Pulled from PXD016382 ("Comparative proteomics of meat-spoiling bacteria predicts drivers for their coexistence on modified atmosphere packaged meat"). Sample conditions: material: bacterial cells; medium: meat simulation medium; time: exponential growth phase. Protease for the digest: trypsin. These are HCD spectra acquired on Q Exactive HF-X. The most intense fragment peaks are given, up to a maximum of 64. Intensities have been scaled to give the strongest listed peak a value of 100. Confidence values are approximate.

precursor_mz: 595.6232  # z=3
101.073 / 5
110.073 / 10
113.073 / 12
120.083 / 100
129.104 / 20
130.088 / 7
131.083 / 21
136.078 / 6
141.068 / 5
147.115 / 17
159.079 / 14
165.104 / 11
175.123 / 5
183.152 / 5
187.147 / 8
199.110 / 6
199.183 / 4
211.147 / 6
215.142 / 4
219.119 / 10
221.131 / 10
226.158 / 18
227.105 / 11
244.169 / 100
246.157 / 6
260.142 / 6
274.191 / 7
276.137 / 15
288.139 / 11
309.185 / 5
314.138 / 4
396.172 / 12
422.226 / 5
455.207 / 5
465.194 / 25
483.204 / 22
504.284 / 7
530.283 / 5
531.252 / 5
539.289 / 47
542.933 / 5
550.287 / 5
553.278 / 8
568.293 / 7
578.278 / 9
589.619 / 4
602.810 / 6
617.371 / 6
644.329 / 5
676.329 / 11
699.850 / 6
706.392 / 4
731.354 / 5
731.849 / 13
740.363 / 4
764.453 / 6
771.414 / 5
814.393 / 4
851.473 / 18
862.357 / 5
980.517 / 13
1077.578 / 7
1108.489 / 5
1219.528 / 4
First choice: GTFQM[Oxidation]VFDHYEAVPK
ID confidence: 0.99
Modifications: oxidation on M5 | Chemical formula: C82H117N19O24S | Monoisotopic mass: 1783.8240 Da | Matched intensity: 55% | Bond coverage: 9 of 14 | Neutral mass: 1783.848 Da | Order taken from the database: G1-T2, F7-D8, Y10-V13
Assignments:
101.073 / 5 = Q immonium
110.073 / 10 = H immonium
113.073 / 12 = ?
120.083 / 100 = F immonium
129.104 / 20 = y1-H2O
130.088 / 7 = y1-NH3
131.083 / 21 = a2
136.078 / 6 = Y immonium
141.068 / 5 = b2-H2O
147.115 / 17 = y1
159.079 / 14 = b2
165.104 / 11 = ?
175.123 / 5 = ?
183.152 / 5 = ?
187.147 / 8 = ?
199.110 / 6 = ?
199.183 / 4 = ?
211.147 / 6 = ?
215.142 / 4 = ?
219.119 / 10 = ?
221.131 / 10 = ?
226.158 / 18 = y2-H2O
227.105 / 11 = ?
244.169 / 100 = y2
246.157 / 6 = ?
260.142 / 6 = ?
274.191 / 7 = ?
276.137 / 15 = internal FQ
288.139 / 11 = b3-H2O
309.185 / 5 = ?
314.138 / 4 = ?
396.172 / 12 = ?
422.226 / 5 = y7 2+
455.207 / 5 = ?
465.194 / 25 = ?
483.204 / 22 = ?
504.284 / 7 = ?
530.283 / 5 = ?
531.252 / 5 = ?
539.289 / 47 = ?
542.933 / 5 = y13 3+
550.287 / 5 = ?
553.278 / 8 = y9 2+
568.293 / 7 = ?
578.278 / 9 = ?
589.619 / 4 = prec-H2O 3+
602.810 / 6 = y10 2+
617.371 / 6 = ?
644.329 / 5 = y11-CH4SO 2+
676.329 / 11 = y11 2+
699.850 / 6 = ?
706.392 / 4 = y6
731.354 / 5 = y12-H2O 2+
731.849 / 13 = y12-NH3 2+
740.363 / 4 = y12 2+
764.453 / 6 = ?
771.414 / 5 = ?
814.393 / 4 = ?
851.473 / 18 = ?
862.357 / 5 = ?
980.517 / 13 = ?
1077.578 / 7 = ?
1108.489 / 5 = ?
1219.528 / 4 = ?
Looks chimeric with: IPESFITEVR, charge 2, m/z 595.83; its peaks: y1 175.123, b2 211.147, y2 274.191, y4 504.284, y5 617.371, y7 851.473, y8 980.517, y9 1077.578